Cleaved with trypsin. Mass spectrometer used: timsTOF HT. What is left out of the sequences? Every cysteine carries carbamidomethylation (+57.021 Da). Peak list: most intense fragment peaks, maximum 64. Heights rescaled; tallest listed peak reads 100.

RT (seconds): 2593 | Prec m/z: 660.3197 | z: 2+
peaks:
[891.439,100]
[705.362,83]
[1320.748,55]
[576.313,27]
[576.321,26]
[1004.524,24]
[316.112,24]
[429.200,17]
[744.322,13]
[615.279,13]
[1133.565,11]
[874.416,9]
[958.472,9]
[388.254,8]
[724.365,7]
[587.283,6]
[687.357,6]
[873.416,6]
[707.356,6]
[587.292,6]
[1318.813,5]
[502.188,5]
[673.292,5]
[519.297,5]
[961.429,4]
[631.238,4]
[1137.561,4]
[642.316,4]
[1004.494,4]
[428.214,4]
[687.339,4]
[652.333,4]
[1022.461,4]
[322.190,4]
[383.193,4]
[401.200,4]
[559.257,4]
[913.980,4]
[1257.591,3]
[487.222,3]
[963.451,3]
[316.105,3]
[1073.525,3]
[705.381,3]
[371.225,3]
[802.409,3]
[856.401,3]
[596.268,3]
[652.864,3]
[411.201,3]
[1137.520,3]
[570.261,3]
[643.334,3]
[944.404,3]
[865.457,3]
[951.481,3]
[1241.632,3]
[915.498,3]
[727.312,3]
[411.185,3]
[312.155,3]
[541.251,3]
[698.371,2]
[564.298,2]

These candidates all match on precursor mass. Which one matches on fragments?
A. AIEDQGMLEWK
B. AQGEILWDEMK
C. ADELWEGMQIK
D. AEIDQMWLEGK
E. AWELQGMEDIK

C
Matched b and y ions stand at 2 for A, 1 for B, 11 for C, 2 for D and 0 for E.

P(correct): 0.99
Peak assignments:
mz,ion
891.44,y7
705.36,y6
576.32,y5
1004.52,y8
316.11,b3
429.20,b4
744.32,b6
615.28,b5
1133.57,y9
874.42,y7-NH3
388.25,y3
587.28,a5
687.36,y6-H2O
873.42,y7-H2O
519.30,y4
371.23,y3-NH3
411.19,b4-H2O